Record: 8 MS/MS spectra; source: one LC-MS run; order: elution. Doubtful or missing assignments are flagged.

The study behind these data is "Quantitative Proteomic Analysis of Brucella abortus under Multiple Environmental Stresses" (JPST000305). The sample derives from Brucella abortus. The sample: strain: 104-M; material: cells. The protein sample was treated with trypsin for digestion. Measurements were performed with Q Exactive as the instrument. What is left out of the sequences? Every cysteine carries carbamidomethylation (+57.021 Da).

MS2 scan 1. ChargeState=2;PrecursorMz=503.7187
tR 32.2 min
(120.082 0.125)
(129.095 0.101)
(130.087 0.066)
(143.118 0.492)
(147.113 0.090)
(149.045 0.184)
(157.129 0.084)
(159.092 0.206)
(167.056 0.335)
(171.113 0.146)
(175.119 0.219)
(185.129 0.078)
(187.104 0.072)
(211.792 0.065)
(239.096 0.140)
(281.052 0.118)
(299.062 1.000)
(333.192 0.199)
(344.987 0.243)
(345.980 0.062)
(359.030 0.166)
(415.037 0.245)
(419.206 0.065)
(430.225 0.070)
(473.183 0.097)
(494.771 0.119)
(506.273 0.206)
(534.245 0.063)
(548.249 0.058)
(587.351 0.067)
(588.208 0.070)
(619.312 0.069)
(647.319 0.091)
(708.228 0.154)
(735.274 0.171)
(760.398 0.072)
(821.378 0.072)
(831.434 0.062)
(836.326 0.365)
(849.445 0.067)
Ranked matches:
  GLTFDCGSK with a sodium ion in place of a proton (+21.982 Da) (unlocalised) (prob. 90%)
From protein: UTP--glucose-1-phosphate uridylyltransferase (galU, Q57A12)
What each peak is:
(120.082 0.125) = imm(F)
(129.095 0.101) = n/a
(130.087 0.066) = y1-NH3
(143.118 0.492) = a2
(147.113 0.090) = y1
(149.045 0.184) = n/a
(157.129 0.084) = n/a
(159.092 0.206) = n/a
(167.056 0.335) = n/a
(171.113 0.146) = b2
(175.119 0.219) = n/a
(185.129 0.078) = n/a
(187.104 0.072) = n/a
(211.792 0.065) = n/a
(239.096 0.140) = n/a
(281.052 0.118) = n/a
(299.062 1.000) = n/a
(333.192 0.199) = n/a
(344.987 0.243) = n/a
(345.980 0.062) = n/a
(359.030 0.166) = n/a
(415.037 0.245) = n/a
(419.206 0.065) = n/a
(430.225 0.070) = n/a
(473.183 0.097) = n/a
(494.771 0.119) = n/a
(506.273 0.206) = n/a
(534.245 0.063) = n/a
(548.249 0.058) = n/a
(587.351 0.067) = n/a
(588.208 0.070) = y5
(619.312 0.069) = n/a
(647.319 0.091) = n/a
(708.228 0.154) = n/a
(735.274 0.171) = y6
(760.398 0.072) = n/a
(821.378 0.072) = n/a
(831.434 0.062) = n/a
(836.326 0.365) = y7
(849.445 0.067) = n/a

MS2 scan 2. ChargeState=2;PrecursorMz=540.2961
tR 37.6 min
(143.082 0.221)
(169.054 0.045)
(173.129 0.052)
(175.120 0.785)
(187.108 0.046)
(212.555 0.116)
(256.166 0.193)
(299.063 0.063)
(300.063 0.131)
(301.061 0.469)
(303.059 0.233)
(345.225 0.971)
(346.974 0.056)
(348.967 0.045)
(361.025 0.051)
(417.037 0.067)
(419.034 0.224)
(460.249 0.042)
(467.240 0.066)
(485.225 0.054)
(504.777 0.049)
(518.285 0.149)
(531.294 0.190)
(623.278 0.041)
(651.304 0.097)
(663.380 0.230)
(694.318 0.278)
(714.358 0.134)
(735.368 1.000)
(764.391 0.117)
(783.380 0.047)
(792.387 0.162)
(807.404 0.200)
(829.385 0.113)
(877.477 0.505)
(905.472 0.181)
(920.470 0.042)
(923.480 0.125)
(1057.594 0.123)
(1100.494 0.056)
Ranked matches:
  AAIIAGTDGIR with a sodium ion in place of a proton (+21.982 Da); the site is not settled (prob. 90%)
From protein: Ribose-5-phosphate isomerase A (rpiA, Q57DB9)
What each peak is:
(143.082 0.221) = b2
(169.054 0.045) = n/a
(173.129 0.052) = n/a
(175.120 0.785) = y1
(187.108 0.046) = n/a
(212.555 0.116) = n/a
(256.166 0.193) = b3
(299.063 0.063) = n/a
(300.063 0.131) = n/a
(301.061 0.469) = n/a
(303.059 0.233) = n/a
(345.225 0.971) = y3
(346.974 0.056) = n/a
(348.967 0.045) = n/a
(361.025 0.051) = n/a
(417.037 0.067) = n/a
(419.034 0.224) = n/a
(460.249 0.042) = y9-H2O(2+)
(467.240 0.066) = n/a
(485.225 0.054) = n/a
(504.777 0.049) = y10(2+)
(518.285 0.149) = n/a
(531.294 0.190) = precursor-H2O(2+)
(623.278 0.041) = y6-NH3
(651.304 0.097) = n/a
(663.380 0.230) = n/a
(694.318 0.278) = y7-NH3
(714.358 0.134) = n/a
(735.368 1.000) = b8
(764.391 0.117) = a9
(783.380 0.047) = n/a
(792.387 0.162) = b9
(807.404 0.200) = y8-NH3
(829.385 0.113) = n/a
(877.477 0.505) = a10
(905.472 0.181) = b10
(920.470 0.042) = n/a
(923.480 0.125) = n/a
(1057.594 0.123) = n/a
(1100.494 0.056) = n/a

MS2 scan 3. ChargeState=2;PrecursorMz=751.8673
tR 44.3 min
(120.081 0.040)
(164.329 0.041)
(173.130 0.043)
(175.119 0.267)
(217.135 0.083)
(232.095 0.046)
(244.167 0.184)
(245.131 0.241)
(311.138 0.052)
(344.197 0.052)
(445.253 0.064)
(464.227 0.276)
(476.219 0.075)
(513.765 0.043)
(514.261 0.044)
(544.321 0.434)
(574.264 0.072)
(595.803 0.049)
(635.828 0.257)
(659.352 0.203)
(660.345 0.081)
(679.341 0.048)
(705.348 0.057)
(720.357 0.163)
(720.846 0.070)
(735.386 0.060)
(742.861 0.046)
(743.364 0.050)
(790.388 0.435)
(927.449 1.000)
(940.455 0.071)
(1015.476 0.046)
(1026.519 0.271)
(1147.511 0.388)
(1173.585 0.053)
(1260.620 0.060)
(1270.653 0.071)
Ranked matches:
  SGSPFVHMDVGNVR via the M+1 peak (prob. 99%)
Calculated monoisotopic mass: 1500.7143 Da | Intensity explained: 75% | From protein: Murein endopeptidase K (BruAb2_0083, Q57A00)
What each peak is:
(120.081 0.040) = imm(F)
(164.329 0.041) = n/a
(173.130 0.043) = n/a
(175.119 0.267) = y1
(217.135 0.083) = PF-CO internal
(232.095 0.046) = b3
(244.167 0.184) = n/a
(245.131 0.241) = PF internal
(311.138 0.052) = b4-H2O
(344.197 0.052) = PFV internal
(445.253 0.064) = y4
(464.227 0.276) = y8(2+)
(476.219 0.075) = b5
(513.765 0.043) = y9(2+)
(514.261 0.044) = y9(2+) isotope
(544.321 0.434) = y5
(574.264 0.072) = n/a
(595.803 0.049) = n/a
(635.828 0.257) = y11(2+)
(659.352 0.203) = y6
(660.345 0.081) = n/a
(679.341 0.048) = y12(2+)
(705.348 0.057) = n/a
(720.357 0.163) = n/a
(720.846 0.070) = n/a
(735.386 0.060) = n/a
(742.861 0.046) = precursor-NH3(2+)
(743.364 0.050) = precursor-NH3(2+) isotope
(790.388 0.435) = y7
(927.449 1.000) = y8
(940.455 0.071) = n/a
(1015.476 0.046) = n/a
(1026.519 0.271) = y9
(1147.511 0.388) = n/a
(1173.585 0.053) = y10
(1260.620 0.060) = n/a
(1270.653 0.071) = y11

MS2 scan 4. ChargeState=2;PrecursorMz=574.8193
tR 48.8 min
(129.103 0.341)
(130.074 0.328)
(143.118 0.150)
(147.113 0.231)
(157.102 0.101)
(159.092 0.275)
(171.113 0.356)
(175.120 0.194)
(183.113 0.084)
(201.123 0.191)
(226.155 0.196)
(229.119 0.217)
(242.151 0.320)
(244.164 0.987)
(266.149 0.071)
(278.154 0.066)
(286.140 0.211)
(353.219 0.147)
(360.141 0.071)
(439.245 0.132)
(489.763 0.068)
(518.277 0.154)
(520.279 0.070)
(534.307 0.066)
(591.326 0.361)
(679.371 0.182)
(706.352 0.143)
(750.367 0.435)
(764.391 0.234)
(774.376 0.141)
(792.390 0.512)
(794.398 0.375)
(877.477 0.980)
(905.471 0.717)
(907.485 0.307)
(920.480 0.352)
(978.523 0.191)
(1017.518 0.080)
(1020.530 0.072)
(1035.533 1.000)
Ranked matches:
  LGALDVNSLPK + a sodium ion in place of a proton (+21.982 Da) (site open) (prob. 90%)
From protein: Fumarylacetoacetate hydrolase family protein (BruAb1_0239, Q57FD8)
What each peak is:
(129.103 0.341) = y1-H2O
(130.074 0.328) = n/a
(143.118 0.150) = a2
(147.113 0.231) = y1
(157.102 0.101) = n/a
(159.092 0.275) = n/a
(171.113 0.356) = b2
(175.120 0.194) = n/a
(183.113 0.084) = SL-H2O internal
(201.123 0.191) = SL internal
(226.155 0.196) = y2-H2O
(229.119 0.217) = n/a
(242.151 0.320) = b3
(244.164 0.987) = y2
(266.149 0.071) = n/a
(278.154 0.066) = n/a
(286.140 0.211) = n/a
(353.219 0.147) = n/a
(360.141 0.071) = n/a
(439.245 0.132) = n/a
(489.763 0.068) = y9(2+)
(518.277 0.154) = y10(2+)
(520.279 0.070) = n/a
(534.307 0.066) = n/a
(591.326 0.361) = n/a
(679.371 0.182) = n/a
(706.352 0.143) = n/a
(750.367 0.435) = n/a
(764.391 0.234) = a8
(774.376 0.141) = b8-H2O
(792.390 0.512) = b8
(794.398 0.375) = y7
(877.477 0.980) = a9
(905.471 0.717) = b9
(907.485 0.307) = y8
(920.480 0.352) = n/a
(978.523 0.191) = y9
(1017.518 0.080) = y10-H2O
(1020.530 0.072) = n/a
(1035.533 1.000) = y10

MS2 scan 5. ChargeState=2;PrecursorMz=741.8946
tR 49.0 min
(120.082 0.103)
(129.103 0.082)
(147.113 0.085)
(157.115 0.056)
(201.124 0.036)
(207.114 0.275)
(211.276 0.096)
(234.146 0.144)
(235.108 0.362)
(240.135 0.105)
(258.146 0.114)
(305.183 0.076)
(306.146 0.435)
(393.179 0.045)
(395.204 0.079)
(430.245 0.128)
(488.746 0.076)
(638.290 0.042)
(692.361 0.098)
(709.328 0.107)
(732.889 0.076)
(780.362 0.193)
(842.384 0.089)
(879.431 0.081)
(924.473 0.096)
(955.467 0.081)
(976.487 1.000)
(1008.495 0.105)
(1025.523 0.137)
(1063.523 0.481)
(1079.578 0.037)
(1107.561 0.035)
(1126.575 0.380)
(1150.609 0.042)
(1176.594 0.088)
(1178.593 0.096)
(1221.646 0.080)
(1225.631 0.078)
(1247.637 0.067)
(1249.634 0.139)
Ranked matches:
  VGTVTTDVAAAVAASK and a sodium ion in place of a proton (+21.982 Da), position not fixed by the fragments (prob. 90%)
From protein: Large ribosomal subunit protein uL1 (rplA, Q57CP5)
What each peak is:
(120.082 0.103) = n/a
(129.103 0.082) = a2
(147.113 0.085) = y1
(157.115 0.056) = n/a
(201.124 0.036) = n/a
(207.114 0.275) = n/a
(211.276 0.096) = n/a
(234.146 0.144) = y2
(235.108 0.362) = n/a
(240.135 0.105) = b3-H2O
(258.146 0.114) = b3
(305.183 0.076) = y3
(306.146 0.435) = n/a
(393.179 0.045) = n/a
(395.204 0.079) = n/a
(430.245 0.128) = n/a
(488.746 0.076) = n/a
(638.290 0.042) = n/a
(692.361 0.098) = y15(2+)
(709.328 0.107) = n/a
(732.889 0.076) = precursor-H2O(2+)
(780.362 0.193) = n/a
(842.384 0.089) = n/a
(879.431 0.081) = n/a
(924.473 0.096) = y10
(955.467 0.081) = n/a
(976.487 1.000) = n/a
(1008.495 0.105) = b11
(1025.523 0.137) = y11
(1063.523 0.481) = n/a
(1079.578 0.037) = n/a
(1107.561 0.035) = b12
(1126.575 0.380) = y12
(1150.609 0.042) = a13
(1176.594 0.088) = n/a
(1178.593 0.096) = b13
(1221.646 0.080) = a14
(1225.631 0.078) = y13
(1247.637 0.067) = n/a
(1249.634 0.139) = b14

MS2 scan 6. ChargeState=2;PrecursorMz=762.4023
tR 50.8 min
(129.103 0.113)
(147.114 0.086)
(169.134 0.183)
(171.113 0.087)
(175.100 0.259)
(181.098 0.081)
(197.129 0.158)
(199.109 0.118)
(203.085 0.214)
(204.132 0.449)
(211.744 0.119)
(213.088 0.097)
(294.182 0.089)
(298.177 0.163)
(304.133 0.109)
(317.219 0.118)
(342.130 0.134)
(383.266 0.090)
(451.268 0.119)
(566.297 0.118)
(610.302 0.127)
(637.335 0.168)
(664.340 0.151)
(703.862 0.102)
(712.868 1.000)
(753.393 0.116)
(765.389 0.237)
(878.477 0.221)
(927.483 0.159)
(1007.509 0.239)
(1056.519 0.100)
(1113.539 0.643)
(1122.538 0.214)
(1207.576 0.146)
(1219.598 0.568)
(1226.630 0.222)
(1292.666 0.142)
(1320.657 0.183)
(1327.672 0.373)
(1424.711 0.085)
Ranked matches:
  VPTLGESVTEATIGK and a sodium ion in place of a proton (+21.982 Da), position not fixed by the fragments (prob. 90%)
From protein: Dihydrolipoyllysine-residue succinyltransferase component of 2-oxoglutarate dehydrogenase complex (sucB, Q57AX6)
What each peak is:
(129.103 0.113) = y1-H2O
(147.114 0.086) = y1
(169.134 0.183) = a2
(171.113 0.087) = LG internal
(175.100 0.259) = n/a
(181.098 0.081) = PT-H2O internal
(197.129 0.158) = b2
(199.109 0.118) = PT internal
(203.085 0.214) = n/a
(204.132 0.449) = y2
(211.744 0.119) = n/a
(213.088 0.097) = n/a
(294.182 0.089) = n/a
(298.177 0.163) = b3
(304.133 0.109) = n/a
(317.219 0.118) = y3
(342.130 0.134) = n/a
(383.266 0.090) = n/a
(451.268 0.119) = n/a
(566.297 0.118) = n/a
(610.302 0.127) = n/a
(637.335 0.168) = n/a
(664.340 0.151) = y13(2+)
(703.862 0.102) = y14-H2O(2+)
(712.868 1.000) = y14(2+)
(753.393 0.116) = precursor-H2O(2+)
(765.389 0.237) = n/a
(878.477 0.221) = n/a
(927.483 0.159) = y9
(1007.509 0.239) = n/a
(1056.519 0.100) = y10
(1113.539 0.643) = y11
(1122.538 0.214) = n/a
(1207.576 0.146) = b12
(1219.598 0.568) = n/a
(1226.630 0.222) = y12
(1292.666 0.142) = a13
(1320.657 0.183) = b13
(1327.672 0.373) = y13
(1424.711 0.085) = y14

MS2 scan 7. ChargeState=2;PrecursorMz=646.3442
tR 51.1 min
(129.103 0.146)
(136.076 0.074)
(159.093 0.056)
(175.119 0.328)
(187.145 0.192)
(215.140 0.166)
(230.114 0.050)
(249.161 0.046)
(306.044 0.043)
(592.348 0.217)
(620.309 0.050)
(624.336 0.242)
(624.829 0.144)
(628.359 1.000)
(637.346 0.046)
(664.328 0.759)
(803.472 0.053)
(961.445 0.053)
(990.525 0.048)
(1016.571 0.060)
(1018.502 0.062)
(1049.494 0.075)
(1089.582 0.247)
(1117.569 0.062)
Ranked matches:
  TLVVNDPAWVR plus a sodium ion in place of a proton (+21.982 Da), site not determined (prob. 40%)
  something else (prob. 60%)
What each peak is:
(129.103 0.146) = n/a
(136.076 0.074) = n/a
(159.093 0.056) = imm(W)
(175.119 0.328) = y1
(187.145 0.192) = a2
(215.140 0.166) = b2
(230.114 0.050) = n/a
(249.161 0.046) = n/a
(306.044 0.043) = n/a
(592.348 0.217) = n/a
(620.309 0.050) = n/a
(624.336 0.242) = n/a
(624.829 0.144) = n/a
(628.359 1.000) = y5
(637.346 0.046) = n/a
(664.328 0.759) = b6
(803.472 0.053) = n/a
(961.445 0.053) = y8-NH3
(990.525 0.048) = n/a
(1016.571 0.060) = n/a
(1018.502 0.062) = b9
(1049.494 0.075) = n/a
(1089.582 0.247) = n/a
(1117.569 0.062) = b10

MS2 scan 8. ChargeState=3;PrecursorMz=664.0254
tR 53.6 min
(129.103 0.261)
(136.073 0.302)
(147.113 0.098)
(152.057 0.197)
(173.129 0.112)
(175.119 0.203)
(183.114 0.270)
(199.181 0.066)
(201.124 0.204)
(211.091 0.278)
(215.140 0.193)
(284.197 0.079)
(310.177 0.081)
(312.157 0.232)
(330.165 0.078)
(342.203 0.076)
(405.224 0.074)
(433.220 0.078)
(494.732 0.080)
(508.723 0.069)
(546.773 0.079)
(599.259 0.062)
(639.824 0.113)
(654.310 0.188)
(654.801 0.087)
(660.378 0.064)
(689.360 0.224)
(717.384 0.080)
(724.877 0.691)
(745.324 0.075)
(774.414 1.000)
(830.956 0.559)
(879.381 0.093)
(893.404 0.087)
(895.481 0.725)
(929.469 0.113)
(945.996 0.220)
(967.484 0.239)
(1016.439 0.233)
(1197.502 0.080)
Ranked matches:
  VTEIVAVSVGPAQAQETLR with a sodium ion in place of a proton (+21.982 Da); the site is not settled (prob. 90%)
From protein: Electron transfer flavoprotein subunit beta (etfB, Q57AT3)
What each peak is:
(129.103 0.261) = n/a
(136.073 0.302) = n/a
(147.113 0.098) = n/a
(152.057 0.197) = n/a
(173.129 0.112) = a2
(175.119 0.203) = y1
(183.114 0.270) = b2-H2O
(199.181 0.066) = n/a
(201.124 0.204) = b2
(211.091 0.278) = n/a
(215.140 0.193) = TL internal
(284.197 0.079) = IVA internal
(310.177 0.081) = n/a
(312.157 0.232) = b3-H2O
(330.165 0.078) = b3
(342.203 0.076) = EIV internal
(405.224 0.074) = n/a
(433.220 0.078) = n/a
(494.732 0.080) = n/a
(508.723 0.069) = n/a
(546.773 0.079) = y10(2+)
(599.259 0.062) = n/a
(639.824 0.113) = y12(2+)
(654.310 0.188) = n/a
(654.801 0.087) = n/a
(660.378 0.064) = n/a
(689.360 0.224) = y13(2+)
(717.384 0.080) = n/a
(724.877 0.691) = y14(2+)
(745.324 0.075) = n/a
(774.414 1.000) = y15(2+)
(830.956 0.559) = y16(2+)
(879.381 0.093) = n/a
(893.404 0.087) = n/a
(895.481 0.725) = y17(2+)
(929.469 0.113) = n/a
(945.996 0.220) = y18(2+)
(967.484 0.239) = n/a
(1016.439 0.233) = n/a
(1197.502 0.080) = n/a